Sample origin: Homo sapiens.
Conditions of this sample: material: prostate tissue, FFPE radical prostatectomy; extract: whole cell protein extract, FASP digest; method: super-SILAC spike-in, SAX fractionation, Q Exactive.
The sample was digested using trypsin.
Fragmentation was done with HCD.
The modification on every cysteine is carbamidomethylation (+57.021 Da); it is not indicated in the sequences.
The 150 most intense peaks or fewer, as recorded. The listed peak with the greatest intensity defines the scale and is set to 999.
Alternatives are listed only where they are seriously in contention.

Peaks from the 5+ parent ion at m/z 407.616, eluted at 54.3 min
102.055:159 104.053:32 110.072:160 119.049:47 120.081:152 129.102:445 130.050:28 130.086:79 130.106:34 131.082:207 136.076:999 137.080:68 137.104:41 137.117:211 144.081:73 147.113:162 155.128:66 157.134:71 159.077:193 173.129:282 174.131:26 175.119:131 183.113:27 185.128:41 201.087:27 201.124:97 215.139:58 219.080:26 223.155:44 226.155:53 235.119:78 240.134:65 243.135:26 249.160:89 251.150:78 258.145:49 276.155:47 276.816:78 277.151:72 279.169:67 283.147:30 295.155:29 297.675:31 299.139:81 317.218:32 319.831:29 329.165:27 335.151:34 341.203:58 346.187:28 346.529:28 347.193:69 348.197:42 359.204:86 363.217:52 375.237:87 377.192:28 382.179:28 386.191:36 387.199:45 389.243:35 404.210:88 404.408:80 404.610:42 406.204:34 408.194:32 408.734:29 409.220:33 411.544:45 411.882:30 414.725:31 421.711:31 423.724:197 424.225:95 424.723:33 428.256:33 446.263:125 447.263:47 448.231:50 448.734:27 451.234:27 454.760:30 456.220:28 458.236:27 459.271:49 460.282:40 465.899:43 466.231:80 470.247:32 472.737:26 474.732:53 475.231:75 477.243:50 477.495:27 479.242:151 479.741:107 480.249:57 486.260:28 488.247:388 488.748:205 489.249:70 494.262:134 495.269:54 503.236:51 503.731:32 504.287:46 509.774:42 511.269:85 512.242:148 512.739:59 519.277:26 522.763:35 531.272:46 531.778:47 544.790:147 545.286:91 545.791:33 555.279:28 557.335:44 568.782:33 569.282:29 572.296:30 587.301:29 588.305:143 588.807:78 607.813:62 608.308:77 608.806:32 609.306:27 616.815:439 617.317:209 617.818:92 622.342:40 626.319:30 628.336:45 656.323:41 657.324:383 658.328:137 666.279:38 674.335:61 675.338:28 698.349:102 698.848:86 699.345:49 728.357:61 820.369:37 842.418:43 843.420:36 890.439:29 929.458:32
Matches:
1. KPHIYYGSLEEKERER (prob. 0.99)
PTMs: none | Calculated mass: 2033.0330 Da | Bond coverage: 11 of 15 | Neutral mass: 2033.044 Da
Marked peaks: 102.055 E immonium, 110.072 H immonium, 136.076 Y immonium, 137.080 Y immonium iso1, 175.119 y1, 226.155 b2, 240.134 internal GSL-18, 258.145 internal GSL, 295.155 y4^2+, 346.187 b3-17, 359.204 y5^2+, 363.217 b3, 404.210 parent-17^5+, 404.408 parent-17^5+ iso1, 404.610 parent-17^5+ iso2, 411.544 y10^3+, 411.882 y10^3+ iso1, 414.725 y6-18^2+, 421.711 b7-17^2+, 423.724 y6^2+, 424.225 y6^2+ iso1, 424.723 y6^2+ iso2, 459.271 b4-17, 465.899 y11^3+, 479.242 y7-18^2+, 479.741 y7-18^2+ iso1, 488.247 y7^2+, 488.748 y7^2+ iso1, 489.249 y7^2+ iso2, 511.269 internal PHIY, 544.790 y8^2+, 588.305 y9^2+, 588.807 y9^2+ iso1, 607.813 y10-18^2+, 608.308 y10-17^2+, 608.806 y10-17^2+ iso1, 609.306 y10-17^2+ iso2, 616.815 y10^2+, 617.317 y10^2+ iso1, 617.818 y10^2+ iso2, 622.342 b5-17, 674.335 internal PHIYY, 675.338 internal PHIYY iso1, 698.349 y11^2+, 698.848 y11^2+ iso1, 699.345 y11^2+ iso2, 842.418 b7-17, 843.420 b7-17 iso1, 929.458 b8-17